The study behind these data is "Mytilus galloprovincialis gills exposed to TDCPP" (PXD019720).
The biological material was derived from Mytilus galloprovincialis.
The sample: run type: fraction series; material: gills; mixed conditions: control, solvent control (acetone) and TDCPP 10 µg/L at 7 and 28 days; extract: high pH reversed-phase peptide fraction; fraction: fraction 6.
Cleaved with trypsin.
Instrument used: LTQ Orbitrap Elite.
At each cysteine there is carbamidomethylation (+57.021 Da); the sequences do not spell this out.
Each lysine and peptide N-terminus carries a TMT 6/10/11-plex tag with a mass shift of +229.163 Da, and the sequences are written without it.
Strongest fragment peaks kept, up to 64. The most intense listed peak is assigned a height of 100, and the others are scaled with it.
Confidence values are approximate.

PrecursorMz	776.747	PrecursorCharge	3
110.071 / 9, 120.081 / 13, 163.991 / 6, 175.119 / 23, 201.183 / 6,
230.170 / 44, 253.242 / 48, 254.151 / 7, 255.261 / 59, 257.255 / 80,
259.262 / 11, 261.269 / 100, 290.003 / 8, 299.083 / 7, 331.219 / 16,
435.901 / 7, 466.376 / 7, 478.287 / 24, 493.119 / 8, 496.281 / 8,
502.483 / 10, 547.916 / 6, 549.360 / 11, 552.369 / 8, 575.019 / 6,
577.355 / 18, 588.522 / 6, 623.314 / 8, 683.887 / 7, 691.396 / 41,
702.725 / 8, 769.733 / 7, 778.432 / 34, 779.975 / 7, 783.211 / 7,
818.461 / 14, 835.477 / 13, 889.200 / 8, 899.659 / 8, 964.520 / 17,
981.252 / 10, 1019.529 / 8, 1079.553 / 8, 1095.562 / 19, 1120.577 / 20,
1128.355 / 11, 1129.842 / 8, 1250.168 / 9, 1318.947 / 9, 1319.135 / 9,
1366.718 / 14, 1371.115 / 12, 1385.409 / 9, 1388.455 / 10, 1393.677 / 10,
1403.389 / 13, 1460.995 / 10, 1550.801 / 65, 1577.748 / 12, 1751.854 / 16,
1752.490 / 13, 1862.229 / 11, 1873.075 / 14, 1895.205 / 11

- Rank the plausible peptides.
    TFVNSPSGTLMESTKDR (99%)

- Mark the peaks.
  175.12 [y1]; 835.48 [y5]; 964.52 [y6]; 1095.56 [y7]; 1366.72 [y10]; 1550.80 [y12]; 1751.85 [y14]; 331.22 [b1]; 478.29 [b2]; 577.36 [b3]; 691.40 [b4]; 778.43 [b5]; 1019.53 [b8]; 1120.58 [b9]; 818.46 [y5-NH3]; 549.36 [a3]; 120.08 [Imm-F]; 230.17 [whole tag]

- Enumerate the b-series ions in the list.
  b1, b2, b3, b4, b5, b8 and b9.